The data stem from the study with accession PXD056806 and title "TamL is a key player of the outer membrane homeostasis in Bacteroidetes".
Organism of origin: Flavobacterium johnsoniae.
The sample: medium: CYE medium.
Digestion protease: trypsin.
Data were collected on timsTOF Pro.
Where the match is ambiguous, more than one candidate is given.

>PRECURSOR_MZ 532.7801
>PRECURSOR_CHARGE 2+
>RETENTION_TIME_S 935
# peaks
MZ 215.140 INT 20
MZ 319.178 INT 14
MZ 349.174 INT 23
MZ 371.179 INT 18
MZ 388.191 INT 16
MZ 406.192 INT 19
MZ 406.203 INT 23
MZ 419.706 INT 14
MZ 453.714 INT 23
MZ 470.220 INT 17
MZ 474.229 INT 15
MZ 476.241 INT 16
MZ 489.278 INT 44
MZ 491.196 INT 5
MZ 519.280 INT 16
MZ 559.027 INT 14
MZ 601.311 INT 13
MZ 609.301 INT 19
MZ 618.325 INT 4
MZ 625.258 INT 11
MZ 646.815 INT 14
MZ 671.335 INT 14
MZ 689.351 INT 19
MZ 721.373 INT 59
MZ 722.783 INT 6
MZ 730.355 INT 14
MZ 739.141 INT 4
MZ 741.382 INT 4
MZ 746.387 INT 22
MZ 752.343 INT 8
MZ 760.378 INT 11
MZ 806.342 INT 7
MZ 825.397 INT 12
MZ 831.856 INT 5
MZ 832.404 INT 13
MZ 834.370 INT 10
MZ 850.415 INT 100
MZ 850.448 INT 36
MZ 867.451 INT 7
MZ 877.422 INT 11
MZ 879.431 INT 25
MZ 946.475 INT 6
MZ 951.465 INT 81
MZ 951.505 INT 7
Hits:
#1 ITETTIGSDK 99%
Calculated monoisotopic mass: 1063.5397 Da
Mass error: +5.6 ppm
Cleavages seen: 6 of 9
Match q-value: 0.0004
Taxon: Flavobacterium johnsoniae
Annotated peaks: y8 = 850.42; y9 = 951.47; y7 = 721.37; y3 = 349.17; b2 = 215.14; y4 = 406.19; y5 = 519.28; y9 2+ = 476.24; y8-H2O = 832.40